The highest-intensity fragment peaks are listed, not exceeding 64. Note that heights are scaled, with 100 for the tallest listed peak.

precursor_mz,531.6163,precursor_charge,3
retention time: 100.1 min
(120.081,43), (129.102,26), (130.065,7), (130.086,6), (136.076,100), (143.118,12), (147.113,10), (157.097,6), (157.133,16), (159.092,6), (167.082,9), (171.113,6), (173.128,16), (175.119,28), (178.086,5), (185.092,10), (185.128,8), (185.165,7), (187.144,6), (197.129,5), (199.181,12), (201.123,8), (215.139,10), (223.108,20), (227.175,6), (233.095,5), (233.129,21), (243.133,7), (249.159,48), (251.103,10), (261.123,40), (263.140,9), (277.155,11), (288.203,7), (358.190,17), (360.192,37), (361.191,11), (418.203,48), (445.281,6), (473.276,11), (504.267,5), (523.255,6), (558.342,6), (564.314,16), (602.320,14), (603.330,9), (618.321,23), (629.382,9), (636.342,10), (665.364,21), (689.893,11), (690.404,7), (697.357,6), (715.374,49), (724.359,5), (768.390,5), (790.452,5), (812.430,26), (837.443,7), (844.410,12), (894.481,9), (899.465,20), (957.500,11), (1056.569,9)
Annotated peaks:
175.12,y1
418.20,y4
618.32,y6
715.37,y7
358.19,y7^2+
844.41,y8
957.50,y9
1056.57,y10
277.16,b2
636.34,b5
697.36,y7-H2O
249.16,a2
360.19,int. PYV
473.28,int. LPYV
602.32,int. PYVIE
136.08,Imm-Y
Proposed sequence: YLPYVIEPSLGADR - possible / YIPYVIEPSLGADR - possible
Precursor neutral mass: 1591.827 Da

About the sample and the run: The protease here was trypsin.